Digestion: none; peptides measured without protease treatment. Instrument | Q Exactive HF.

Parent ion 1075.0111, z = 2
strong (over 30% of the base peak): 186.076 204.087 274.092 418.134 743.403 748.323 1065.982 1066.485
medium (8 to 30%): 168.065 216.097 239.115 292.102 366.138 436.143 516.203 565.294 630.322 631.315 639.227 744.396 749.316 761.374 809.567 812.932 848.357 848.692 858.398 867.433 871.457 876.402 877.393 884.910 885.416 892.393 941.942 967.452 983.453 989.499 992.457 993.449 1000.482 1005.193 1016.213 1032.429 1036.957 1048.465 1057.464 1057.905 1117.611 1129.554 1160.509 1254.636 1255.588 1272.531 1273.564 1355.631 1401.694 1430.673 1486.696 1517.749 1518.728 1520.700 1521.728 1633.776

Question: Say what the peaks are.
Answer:
748.323: y6
989.499: y8 +LK
1117.611: y9 +K
1254.636: y10 +H
967.452: y16(2+)
216.097: b2 +SQ
516.203: b5 +NGE
1032.429: b9
1160.509: b10 +K
1401.694: b12 +LK
884.910: b15(2+) +HTE
941.942: b16(2+) +N
992.457: b17(2+) +T
858.398: y7-18
1255.588: b11-18
1521.728: b13-17
761.374: b13-17(2+)
876.402: b15-17(2+)
983.453: b17-18(2+)
1066.485: prec-17(2+)
885.416: b15(2+) 13C

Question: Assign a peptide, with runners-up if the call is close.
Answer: SQNGEFMTHKLKHTENTF
Match confidence: high, 99%
Alternative assignments: none close

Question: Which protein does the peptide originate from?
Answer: Caldesmon (CALD1, Q05682), residues 493 to 510.

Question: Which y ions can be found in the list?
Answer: y6, y8, y9, y10 and y16.